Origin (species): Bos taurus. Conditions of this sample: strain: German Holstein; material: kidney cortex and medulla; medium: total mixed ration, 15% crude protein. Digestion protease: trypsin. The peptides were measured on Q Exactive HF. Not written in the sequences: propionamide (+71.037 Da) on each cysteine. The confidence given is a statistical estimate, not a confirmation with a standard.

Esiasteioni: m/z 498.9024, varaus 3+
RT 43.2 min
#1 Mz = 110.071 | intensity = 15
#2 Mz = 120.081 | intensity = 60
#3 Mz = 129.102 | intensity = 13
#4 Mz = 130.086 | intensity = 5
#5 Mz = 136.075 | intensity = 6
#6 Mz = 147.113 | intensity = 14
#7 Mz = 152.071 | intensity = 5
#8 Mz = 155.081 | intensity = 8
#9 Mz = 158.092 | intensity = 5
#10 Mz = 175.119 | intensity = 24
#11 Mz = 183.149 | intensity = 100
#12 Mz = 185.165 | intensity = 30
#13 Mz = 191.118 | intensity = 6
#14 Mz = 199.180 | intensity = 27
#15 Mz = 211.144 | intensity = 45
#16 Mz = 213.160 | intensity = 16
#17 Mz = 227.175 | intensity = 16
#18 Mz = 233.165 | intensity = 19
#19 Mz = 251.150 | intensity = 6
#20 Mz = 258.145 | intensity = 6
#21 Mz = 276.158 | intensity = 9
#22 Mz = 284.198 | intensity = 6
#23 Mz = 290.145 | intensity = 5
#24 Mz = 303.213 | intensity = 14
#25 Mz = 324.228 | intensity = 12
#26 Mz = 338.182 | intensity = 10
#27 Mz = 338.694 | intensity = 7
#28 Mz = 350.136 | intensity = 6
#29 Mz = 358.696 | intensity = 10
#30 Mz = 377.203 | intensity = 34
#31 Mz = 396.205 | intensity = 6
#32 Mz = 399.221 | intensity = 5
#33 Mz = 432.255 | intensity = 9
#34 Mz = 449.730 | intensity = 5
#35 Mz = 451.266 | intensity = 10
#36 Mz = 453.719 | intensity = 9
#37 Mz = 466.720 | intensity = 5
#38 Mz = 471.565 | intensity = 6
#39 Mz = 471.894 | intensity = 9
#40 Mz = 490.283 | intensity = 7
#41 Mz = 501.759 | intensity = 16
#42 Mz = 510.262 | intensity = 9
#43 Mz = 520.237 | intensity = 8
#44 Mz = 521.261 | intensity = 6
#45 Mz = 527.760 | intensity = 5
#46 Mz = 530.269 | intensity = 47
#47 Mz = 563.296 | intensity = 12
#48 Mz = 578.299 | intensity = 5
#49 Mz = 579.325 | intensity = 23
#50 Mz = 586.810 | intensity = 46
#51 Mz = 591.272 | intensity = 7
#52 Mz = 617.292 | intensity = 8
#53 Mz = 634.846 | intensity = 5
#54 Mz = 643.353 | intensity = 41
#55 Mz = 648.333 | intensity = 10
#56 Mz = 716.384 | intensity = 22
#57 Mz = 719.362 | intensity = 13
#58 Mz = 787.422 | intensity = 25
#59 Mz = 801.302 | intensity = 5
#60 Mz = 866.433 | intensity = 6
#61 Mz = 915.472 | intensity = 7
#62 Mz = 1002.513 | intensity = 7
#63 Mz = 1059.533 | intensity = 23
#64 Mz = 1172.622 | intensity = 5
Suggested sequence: QAEM[Oxidation]LDDLMEKR (confidence 0.90)
Modified residues: oxidation on M4
Backbone bonds with an ion: 8 of 11
Taxon: Bos taurus
Observed mass: 1493.685 Da
Order not fixed by the main ion series: Q1-M4
Explained peaks: y1 at 175.119, y2 at 303.213, y4 at 563.296, y8²⁺ at 510.262, y7²⁺ at 453.719, y3 at 432.255, y5²⁺ at 338.694, y6²⁺ at 396.205, y1-NH3 at 158.092, b7-H2O at 801.302